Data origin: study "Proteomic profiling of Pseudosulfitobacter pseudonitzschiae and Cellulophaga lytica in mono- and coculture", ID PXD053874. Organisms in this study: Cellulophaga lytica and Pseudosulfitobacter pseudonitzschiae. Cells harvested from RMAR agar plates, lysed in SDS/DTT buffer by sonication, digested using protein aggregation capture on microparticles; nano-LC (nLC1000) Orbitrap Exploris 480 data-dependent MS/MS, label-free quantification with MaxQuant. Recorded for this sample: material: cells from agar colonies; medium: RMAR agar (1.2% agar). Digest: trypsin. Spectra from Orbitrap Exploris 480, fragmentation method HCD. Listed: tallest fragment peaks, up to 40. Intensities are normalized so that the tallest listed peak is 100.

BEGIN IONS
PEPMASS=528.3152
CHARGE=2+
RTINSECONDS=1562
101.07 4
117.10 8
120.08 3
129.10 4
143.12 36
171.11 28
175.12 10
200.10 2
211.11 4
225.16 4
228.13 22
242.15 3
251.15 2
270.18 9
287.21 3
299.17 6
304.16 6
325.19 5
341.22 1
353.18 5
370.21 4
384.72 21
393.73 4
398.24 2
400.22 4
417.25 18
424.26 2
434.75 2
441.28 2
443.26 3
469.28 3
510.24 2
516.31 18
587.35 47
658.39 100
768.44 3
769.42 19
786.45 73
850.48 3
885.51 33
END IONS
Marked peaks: y(1) (175.12) | y(2) (304.16) | y(3) (417.25) | y(4) (516.31) | y(5) (587.35) | y(6) (658.39) | y(7) (786.45) | y(7)(2+) (393.73) | y(8) (885.51) | y(8)(2+) (443.26) | b(2) (171.11) | b(3) (270.18) | b(4) (398.24) | b(5) (469.28) | y(3)-17 (400.22) | y(7)-18 (768.44) | y(7)-17 (769.42) | y(7)-18(2+) (384.72) | y(8)-17(2+) (434.75) | a(2) (143.12) | a(5) (441.28) | int(QA) (200.10) | int(VQ) (228.13) | int(AAV) (242.15) | int(VQA) (299.17) | int(IVQ) (341.22) | Imm-Q (101.07)
Assignment: GIVQAAVLER (prob. 0.99)
Mods: none | Chemical formula: C46H82N14O14 | Explained intensity: 91% | Bonds covered: 8 of 9 | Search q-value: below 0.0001 | From protein: Hydroxymethylbilane synthase (Celly_1548, F0R9P0) | Protein's organism: Cellulophaga lytica | Precursor neutral mass: 1054.616 Da